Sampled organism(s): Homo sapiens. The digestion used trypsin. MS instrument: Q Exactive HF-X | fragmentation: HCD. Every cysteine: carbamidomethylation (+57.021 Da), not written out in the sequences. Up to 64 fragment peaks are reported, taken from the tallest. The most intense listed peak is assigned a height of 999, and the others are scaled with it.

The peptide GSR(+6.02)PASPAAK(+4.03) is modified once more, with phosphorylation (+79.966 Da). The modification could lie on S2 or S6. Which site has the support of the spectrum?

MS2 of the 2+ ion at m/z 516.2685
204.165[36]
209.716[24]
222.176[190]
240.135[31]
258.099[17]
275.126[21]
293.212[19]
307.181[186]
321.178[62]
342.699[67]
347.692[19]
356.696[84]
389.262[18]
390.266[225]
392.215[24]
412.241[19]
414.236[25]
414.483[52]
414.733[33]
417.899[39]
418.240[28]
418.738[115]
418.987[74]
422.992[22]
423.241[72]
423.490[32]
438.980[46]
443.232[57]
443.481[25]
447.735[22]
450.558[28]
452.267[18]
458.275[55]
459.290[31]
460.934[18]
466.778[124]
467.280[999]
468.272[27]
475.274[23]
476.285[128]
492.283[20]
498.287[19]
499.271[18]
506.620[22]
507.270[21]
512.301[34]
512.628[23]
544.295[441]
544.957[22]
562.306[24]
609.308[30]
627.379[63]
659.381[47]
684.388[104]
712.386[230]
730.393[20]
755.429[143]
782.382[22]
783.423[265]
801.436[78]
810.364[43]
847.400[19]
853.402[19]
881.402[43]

S6 is the modified position, so the peptide reads GSR(+6.02)PAS(+79.97)PAAK(+4.03). S6, not S2, is consistent with b3 at 307.181 and b5 at 475.274.

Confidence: 0.99
Fragment matches: 222.176: y2 | 293.212: y3 | 390.266: y4 | 307.181: b3 | 475.274: b5 | 810.364: b8 | 881.402: b9 | 204.165: y2-H2O | 459.290: y5-H3PO4 | 627.379: y7-H3PO4 | 544.295: b6-H3PO4 | 321.178: b7-H3PO4 2+ | 712.386: b8-H3PO4 | 356.696: b8-H3PO4 2+ | 783.423: b9-H3PO4 | 392.215: b9-H3PO4 2+ | 853.402: a9 | 467.280: parent-H3PO4 2+ | 507.270: parent-H2O 2+ | 240.135: int. PAA